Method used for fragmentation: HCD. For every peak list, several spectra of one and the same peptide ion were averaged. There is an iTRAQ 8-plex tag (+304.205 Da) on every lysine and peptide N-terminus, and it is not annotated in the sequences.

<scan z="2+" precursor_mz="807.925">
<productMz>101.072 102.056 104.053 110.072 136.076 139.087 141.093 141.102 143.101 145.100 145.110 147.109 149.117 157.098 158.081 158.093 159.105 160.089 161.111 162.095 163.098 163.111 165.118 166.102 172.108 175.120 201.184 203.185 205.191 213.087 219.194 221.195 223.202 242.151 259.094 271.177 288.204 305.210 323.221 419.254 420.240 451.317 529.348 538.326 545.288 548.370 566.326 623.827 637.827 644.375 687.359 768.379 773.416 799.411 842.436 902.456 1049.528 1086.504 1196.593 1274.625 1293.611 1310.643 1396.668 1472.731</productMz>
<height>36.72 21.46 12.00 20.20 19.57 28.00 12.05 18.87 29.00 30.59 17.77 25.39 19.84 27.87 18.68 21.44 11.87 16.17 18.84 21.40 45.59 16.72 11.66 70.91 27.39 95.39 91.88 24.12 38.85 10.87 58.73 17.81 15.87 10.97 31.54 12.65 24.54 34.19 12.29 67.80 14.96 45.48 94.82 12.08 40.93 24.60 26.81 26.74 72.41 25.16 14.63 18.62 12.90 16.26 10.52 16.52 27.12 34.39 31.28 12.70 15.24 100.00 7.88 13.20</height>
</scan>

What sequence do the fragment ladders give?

Precursor: m/z 807.925; charge: 2+; neutral mass: 1613.835 Da.

y series, C-terminal residue first, counted from water plus a proton (19.018):
y1 175.120: +156.102 = R
y2 288.204: +113.084 = L/I
y4 529.348: +241.144 = a gap (could be L/I + Q, in either order)
y5 644.375: +115.027 = D
y6 773.416: +129.041 = E
y7 902.456: +129.040 = E
y8 1049.528: +147.072 = F
y9 1196.593: +147.065 = F
From the last y ion up to MH+: 418.25 = N with the terminal +304.21

For the b series, read from the N-terminus and start from a proton (1.007):
b1 419.254: +418.247 = N with the terminal +304.21
b2 566.326: +147.072 = F
b4 842.436: +276.110 = a gap (could be E + F, in either order)
b6 1086.504: +244.068 = a gap (could be D + E, in either order)

From these steps alone: NFFEED[241.144 Da]LR. Mass does not tell L from I, so L stands for either.

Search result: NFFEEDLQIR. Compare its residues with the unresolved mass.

- LQ: calculated 241.143, observed 241.144
The whole peptide comes to 1613.836 Da, against 1613.835 measured.

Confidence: confident, 99%
Peak annotations: y1 at 175.120 | y2 at 288.204 | y4 at 529.348 | y5 at 644.375 | y6 at 773.416 | y7 at 902.456 | y8 at 1049.528 | y9 at 1196.593 | b1 at 419.254 | b2 at 566.326 | b4 at 842.436 | b6 at 1086.504 | y1-NH3 at 158.093 | y2-NH3 at 271.177 | a2 at 538.326 | prec-NH3++ at 799.411 | immonium Q at 101.072 | immonium E at 102.056 | whole tag at 305.210